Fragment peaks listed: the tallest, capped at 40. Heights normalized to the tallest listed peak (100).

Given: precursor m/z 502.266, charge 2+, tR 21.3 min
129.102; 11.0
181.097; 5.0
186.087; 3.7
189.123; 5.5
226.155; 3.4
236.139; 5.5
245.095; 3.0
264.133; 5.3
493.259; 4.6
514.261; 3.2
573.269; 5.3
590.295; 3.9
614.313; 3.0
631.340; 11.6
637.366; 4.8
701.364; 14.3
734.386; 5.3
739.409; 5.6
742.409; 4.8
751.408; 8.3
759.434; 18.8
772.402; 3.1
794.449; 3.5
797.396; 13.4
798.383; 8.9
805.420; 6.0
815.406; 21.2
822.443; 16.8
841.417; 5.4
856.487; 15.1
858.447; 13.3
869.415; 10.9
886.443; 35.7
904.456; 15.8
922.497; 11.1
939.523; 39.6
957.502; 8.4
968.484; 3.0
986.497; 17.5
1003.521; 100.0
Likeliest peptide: M[Oxidation]PKAEKNAV
Confidence: confident, 99%
Modifications: oxidation on M1 | Formula: C42H74N12O14S | Bonds covered: 7 of 8 | Source protein: Inosine triphosphate pyrophosphatase (ITPA, Q9BY32) | Measured neutral mass: 1002.517 Da | Residues whose order the peaks leave open: A4-E5
Explained peaks: 181.097 -> b2-CH4SO, 189.123 -> y2, 245.095 -> b2, 493.259 -> precursor-H2O 2+, 573.269 -> b5, 614.313 -> y6-NH3, 631.340 -> y6, 637.366 -> b6-CH4SO, 701.364 -> b6, 742.409 -> y7-NH3, 751.408 -> b7-CH4SO, 759.434 -> y7, 797.396 -> b7-H2O, 798.383 -> b7-NH3, 815.406 -> b7, 822.443 -> b8-CH4SO, 856.487 -> y8, 858.447 -> a8, 869.415 -> b8-NH3, 886.443 -> b8, 1003.521 -> precursor

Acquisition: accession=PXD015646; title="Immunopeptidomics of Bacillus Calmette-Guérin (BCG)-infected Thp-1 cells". Sample details: organism: Homo sapiens infected with Mycobacterium bovis BCG; strain: THP-1; material: macrophage-like cells (PMA-differentiated); treatment: infection with BCG-GFP; extract: HLA class I-bound peptides (W6/32 immunoprecipitation); fraction: pooled even HPLC fractions. Digestion protocol: none (no protease). Tandem mass spectra were obtained on Orbitrap Fusion Lumos.